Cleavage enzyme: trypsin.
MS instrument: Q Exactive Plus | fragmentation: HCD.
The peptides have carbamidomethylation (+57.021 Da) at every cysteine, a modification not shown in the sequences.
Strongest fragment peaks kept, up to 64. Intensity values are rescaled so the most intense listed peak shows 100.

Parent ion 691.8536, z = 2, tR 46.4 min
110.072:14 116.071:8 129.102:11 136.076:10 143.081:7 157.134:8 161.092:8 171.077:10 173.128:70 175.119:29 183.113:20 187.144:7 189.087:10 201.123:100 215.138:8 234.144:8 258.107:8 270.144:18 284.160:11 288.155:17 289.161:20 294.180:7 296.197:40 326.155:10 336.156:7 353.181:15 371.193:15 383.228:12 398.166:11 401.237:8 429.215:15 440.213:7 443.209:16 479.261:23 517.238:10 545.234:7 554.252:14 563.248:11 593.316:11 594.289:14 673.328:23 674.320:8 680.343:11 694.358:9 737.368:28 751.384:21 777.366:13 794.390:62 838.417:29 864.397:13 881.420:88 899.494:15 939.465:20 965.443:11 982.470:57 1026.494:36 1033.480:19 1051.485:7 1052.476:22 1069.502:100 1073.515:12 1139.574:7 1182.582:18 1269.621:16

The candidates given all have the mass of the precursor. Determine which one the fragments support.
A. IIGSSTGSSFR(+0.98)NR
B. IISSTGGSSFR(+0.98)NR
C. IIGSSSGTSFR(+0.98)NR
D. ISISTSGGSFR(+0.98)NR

Candidate D. Matched b and y fragment ions: 5 for A, 9 for B, 6 for C and 13 for D.

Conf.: fairly high
Marked peaks: 161.092 -> internal ST-CO, 171.077 -> internal ST-H2O, 173.128 -> a2, 175.119 -> y1, 183.113 -> b2-H2O, 189.087 -> internal ST, 201.123 -> b2, 270.144 -> internal SIS-H2O, 288.155 -> internal SIS, 289.161 -> y2, 296.197 -> b3-H2O, 383.228 -> b4-H2O, 401.237 -> b4, 593.316 -> y4, 680.343 -> y5, 737.368 -> y6, 777.366 -> y7-NH3, 794.390 -> y7, 864.397 -> y8-NH3, 881.420 -> y8, 965.443 -> y9-NH3, 982.470 -> y9, 1051.485 -> y10-H2O, 1052.476 -> y10-NH3, 1069.502 -> y10, 1182.582 -> y11, 1269.621 -> y12